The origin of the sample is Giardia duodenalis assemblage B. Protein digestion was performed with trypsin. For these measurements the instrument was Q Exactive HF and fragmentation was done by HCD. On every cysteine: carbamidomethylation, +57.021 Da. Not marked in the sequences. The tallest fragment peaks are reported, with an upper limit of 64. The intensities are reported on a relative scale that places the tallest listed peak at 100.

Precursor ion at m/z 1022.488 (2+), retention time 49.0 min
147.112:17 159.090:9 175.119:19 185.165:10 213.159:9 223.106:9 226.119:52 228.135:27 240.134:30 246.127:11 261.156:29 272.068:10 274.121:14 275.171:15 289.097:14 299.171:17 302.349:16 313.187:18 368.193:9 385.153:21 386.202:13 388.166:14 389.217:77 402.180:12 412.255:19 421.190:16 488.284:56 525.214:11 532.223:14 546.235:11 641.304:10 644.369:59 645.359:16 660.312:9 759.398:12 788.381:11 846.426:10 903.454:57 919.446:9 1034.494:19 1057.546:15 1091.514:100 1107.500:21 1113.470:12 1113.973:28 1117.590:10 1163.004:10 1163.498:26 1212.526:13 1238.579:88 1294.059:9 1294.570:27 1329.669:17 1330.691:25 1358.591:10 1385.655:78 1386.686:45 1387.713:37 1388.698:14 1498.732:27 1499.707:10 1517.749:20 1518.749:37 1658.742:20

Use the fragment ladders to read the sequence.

For precursor m/z 1022.488 and charge 2+: neutral mass 2042.961 Da.

y ladder, read from the C-terminal end, beginning with water plus a proton (19.018):
y1 147.112: +128.094 = K
y2 261.156: +114.044 = N
y? 389.217: +128.061 = a gap, perhaps Q, or A + G
y? 488.284: +99.067 = V
y? 644.369: +156.085 = a gap, perhaps R, or G + V
y? 759.398: +115.029 = D
y? 846.426: +87.028 = S
y? 903.454: +57.028 = G
y? 1034.494: +131.040 = M
y? 1091.514: +57.020 = G
y? 1238.579: +147.065 = F
y? 1385.655: +147.076 = F
y? 1498.732: +113.077 = L/I
Final y -> MH+: 545.24 = a stretch of undetermined residues

The b series is read from the N-terminus and starts from a proton (1.007):
b? 386.202: +385.195 = a stretch of undetermined residues
b? 546.235: +160.033 = C(+57.02)

Together the steps give <385.195>CLFFGMGSD<156.085>V<128.061>NK, with each open stretch written as its mass. Any L could be I.

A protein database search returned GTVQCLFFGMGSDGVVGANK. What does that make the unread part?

385.195 Da is GTVQ, whose residues add up to 385.196.
156.085 Da is GV, whose residues add up to 156.090.
128.061 Da is GA, whose residues add up to 128.059.
Calculated mass 2042.955 Da; observed 2042.961 Da.

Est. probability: 0.99
Fragment matches: {"147.112": "y1+", "261.156": "y2+", "389.217": "y4+", "488.284": "y5+", "644.369": "y7+", "759.398": "y8+", "846.426": "y9+", "903.454": "y10+", "1034.494": "y11+", "1091.514": "y12+", "1238.579": "y13+", "1385.655": "y14+", "1498.732": "y15+", "1658.742": "y16+", "386.202": "b4+", "546.235": "b5+", "240.134": "b3-H2O+", "368.193": "b4-H2O+", "641.304": "b6-H2O+", "788.381": "b7-H2O+", "228.135": "int VQ", "246.127": "int CL-CO", "274.121": "int CL", "289.097": "int QC", "313.187": "int GVVG", "388.166": "int VQC", "402.180": "int QCL", "421.190": "int CLF"}